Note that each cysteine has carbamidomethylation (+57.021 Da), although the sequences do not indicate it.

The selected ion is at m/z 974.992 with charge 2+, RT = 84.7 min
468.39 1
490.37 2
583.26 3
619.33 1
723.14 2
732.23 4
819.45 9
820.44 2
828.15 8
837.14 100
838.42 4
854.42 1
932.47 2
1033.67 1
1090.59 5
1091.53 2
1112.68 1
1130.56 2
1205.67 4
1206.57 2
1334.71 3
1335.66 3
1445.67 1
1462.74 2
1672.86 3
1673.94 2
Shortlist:
1. YIPLQEDGTISLEDVEK (0.99)
Mods: none; Elemental formula: C86H137N19O32; Calculated monoisotopic mass: 1947.9677 Da; Matched intensity: 88%; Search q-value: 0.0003; Protein's organism: Thermaerobacillus caldiproteolyticus; Order not shown by the fragments: Y1-I2, P3-L4, G8-I10, S11-L12, D14-K17
Peaks accounted for:
y4 490.37
y5 619.33
y7 819.45
y7 13C 820.44
y15-H2O++ 828.15
y15++ 837.14
y10 1090.59
y10 13C 1091.53
b10-H2O 1112.68
b10 1130.56
y11 1205.67
y11 13C 1206.57
y12 1334.71
y12 13C 1335.66
y13-NH3 1445.67
y13 1462.74
y15 1672.86

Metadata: The sample was taken from Thermaerobacillus caldiproteolyticus. Digestion: trypsin. Recorded with CID fragmentation (instrument: LTQ Orbitrap Elite). Fragment m/z values are accurate only to about 0.5.